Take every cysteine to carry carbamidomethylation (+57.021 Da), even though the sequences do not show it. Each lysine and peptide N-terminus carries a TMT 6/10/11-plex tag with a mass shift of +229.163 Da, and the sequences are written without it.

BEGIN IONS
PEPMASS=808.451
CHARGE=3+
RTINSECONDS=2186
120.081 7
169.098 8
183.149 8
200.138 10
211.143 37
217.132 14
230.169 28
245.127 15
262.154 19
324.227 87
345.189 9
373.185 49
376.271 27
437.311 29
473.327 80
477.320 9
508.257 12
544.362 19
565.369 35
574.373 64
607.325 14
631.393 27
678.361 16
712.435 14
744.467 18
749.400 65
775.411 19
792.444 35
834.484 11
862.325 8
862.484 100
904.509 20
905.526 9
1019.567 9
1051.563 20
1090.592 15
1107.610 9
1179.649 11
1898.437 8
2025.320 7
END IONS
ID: DYVAALPFQVANIW(diox)PTK
Estimated probability: 0.90
Modified residues: dioxidation on W14
Calculated mass: 2422.3302 Da
Share of listed intensity explained: 56%
Cleavages seen: 12 of 16
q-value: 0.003
Residues whose order the peaks leave open: D1-Y2, P7-V10
Interpreted peaks: y1 376.271, y2 477.320, y3 574.373, y4 792.444, y5 905.526, y6 1019.567, y7 1090.592, b2 508.257, b3 607.325, b4 678.361, b5 749.400, b6 862.484, y4-NH3 775.411, a6 834.484, int LP-CO 183.149, int LP 211.143, int PF-CO 217.132, int PF 245.127, int PFQ 373.185, imm. F 120.081, tag ion 230.169

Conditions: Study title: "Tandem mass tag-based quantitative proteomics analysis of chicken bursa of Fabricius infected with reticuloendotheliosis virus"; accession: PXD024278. organism=Gallus gallus. The sample was digested using trypsin. MS2 spectra: HCD, acquired on Q Exactive Plus.